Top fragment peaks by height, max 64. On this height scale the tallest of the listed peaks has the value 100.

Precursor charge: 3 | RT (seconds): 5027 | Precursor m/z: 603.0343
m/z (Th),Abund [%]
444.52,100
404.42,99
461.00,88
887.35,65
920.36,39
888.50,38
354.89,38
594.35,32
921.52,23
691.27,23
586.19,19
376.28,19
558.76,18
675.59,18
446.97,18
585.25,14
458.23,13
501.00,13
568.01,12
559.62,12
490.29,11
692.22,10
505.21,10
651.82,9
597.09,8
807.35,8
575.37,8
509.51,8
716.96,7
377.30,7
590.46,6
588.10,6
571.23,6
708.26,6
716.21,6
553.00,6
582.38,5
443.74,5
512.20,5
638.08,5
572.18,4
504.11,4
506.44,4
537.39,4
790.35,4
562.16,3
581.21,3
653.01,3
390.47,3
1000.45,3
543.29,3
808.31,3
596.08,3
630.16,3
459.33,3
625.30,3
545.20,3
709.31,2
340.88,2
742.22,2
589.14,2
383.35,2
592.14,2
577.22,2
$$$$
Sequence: [TMT6plex]-LDLHVIPVWEK[TMT6plex] [99%]
Calculated mass: 1806.0809 Da
Mass error: +0.1 ppm
Explained intensity: 73%
Cleavages seen: 9 of 10
Observed mass: 1806.081 Da
Fragment matches: 444.52 (y5 2+) | 404.42 (b5 2+) | 461.00 (b6 2+) | 887.35 (y5) | 920.36 (b6) | 888.50 (y5 isotope) | 354.89 (b4 2+) | 921.52 (b6 isotope) | 691.27 (y3) | 376.28 (y1) | 558.76 (b8 2+) | 675.59 (y9 2+) | 458.23 (b2) | 501.00 (y6 2+) | 692.22 (y3 isotope) | 505.21 (y2) | 651.82 (b9 2+) | 597.09 (precursor-H2O 3+) | 807.35 (b5) | 571.23 (b3) | 708.26 (b4) | 790.35 (y4) | 1000.45 (y6) | 543.29 (a3) | 808.31 (b5 isotope) | 459.33 (b2 isotope) | 709.31 (b4 isotope)

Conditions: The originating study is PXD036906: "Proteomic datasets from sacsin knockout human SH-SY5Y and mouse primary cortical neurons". Source organism: Mus musculus. Digestion protease: trypsin. Fragmented by CID. The fragment scans are low resolution (about ±0.5 m/z).